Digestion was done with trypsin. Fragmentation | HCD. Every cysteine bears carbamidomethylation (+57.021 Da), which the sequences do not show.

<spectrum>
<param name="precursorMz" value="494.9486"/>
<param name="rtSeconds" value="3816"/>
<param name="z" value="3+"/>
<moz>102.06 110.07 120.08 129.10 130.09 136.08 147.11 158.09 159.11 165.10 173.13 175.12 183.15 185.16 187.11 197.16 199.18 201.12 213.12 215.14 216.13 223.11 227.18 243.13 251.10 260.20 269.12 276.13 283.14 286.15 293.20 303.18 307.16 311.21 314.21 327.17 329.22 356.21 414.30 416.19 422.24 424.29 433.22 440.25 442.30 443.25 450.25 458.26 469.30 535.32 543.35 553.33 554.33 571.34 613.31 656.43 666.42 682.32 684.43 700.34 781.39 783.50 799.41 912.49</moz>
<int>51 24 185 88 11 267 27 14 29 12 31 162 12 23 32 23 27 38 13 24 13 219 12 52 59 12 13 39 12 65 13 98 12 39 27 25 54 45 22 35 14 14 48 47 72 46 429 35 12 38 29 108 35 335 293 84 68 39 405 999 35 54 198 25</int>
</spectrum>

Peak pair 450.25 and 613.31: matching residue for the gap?
A gap of 163.06 fits tyrosine (Y), residue mass 163.06.

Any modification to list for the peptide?
No reportable modification.

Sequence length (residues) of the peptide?
Residues: 12.

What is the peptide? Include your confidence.
KSIIEIVSYFQR - very high

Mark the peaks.
102.06: imm E, 120.08: imm F, 136.08: imm Y, 158.09: y1-NH3, 159.11: internal-VS-CO, 173.13: internal-SI-CO, 175.12: y1, 187.11: internal-VS, 199.18: internal-II-CO, 201.12: internal-SI, 215.14: internal-IE-CO, 216.13: b2, 223.11: internal-SY-CO, 227.18: internal-II, 243.13: internal-IE, 251.10: internal-SY, 276.13: internal-FQ, 286.15: y2-NH3, 303.18: y2, 307.16: y4^2, 311.21: b3-H2O, 314.21: internal-SII, 329.22: b3, 356.21: internal-IIE, 414.30: a4, 424.29: b4-H2O, 433.22: y3-NH3, 442.30: b4, 443.25: internal-SIIE, 450.25: y3, 469.30: internal-IIEI, 543.35: a5, 553.33: b5-H2O, 571.34: b5, 613.31: y4, 656.43: a6, 666.42: b6-H2O, 682.32: y5-H2O, 684.43: b6, 700.34: y5, 781.39: y6-H2O, 783.50: b7, 799.41: y6, 912.49: y7

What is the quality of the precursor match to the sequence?
m/z calculated: 494.9487. Resulting error: -0.2 ppm.

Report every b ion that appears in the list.
b2, b3, b4, b5, b6 and b7.

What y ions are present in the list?
y1, y2, y3, y4, y5, y6 and y7.

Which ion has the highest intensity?
The peak at m/z 700.34 is the ion y5, which here means the last 5 residues (SYFQR), charge 1+.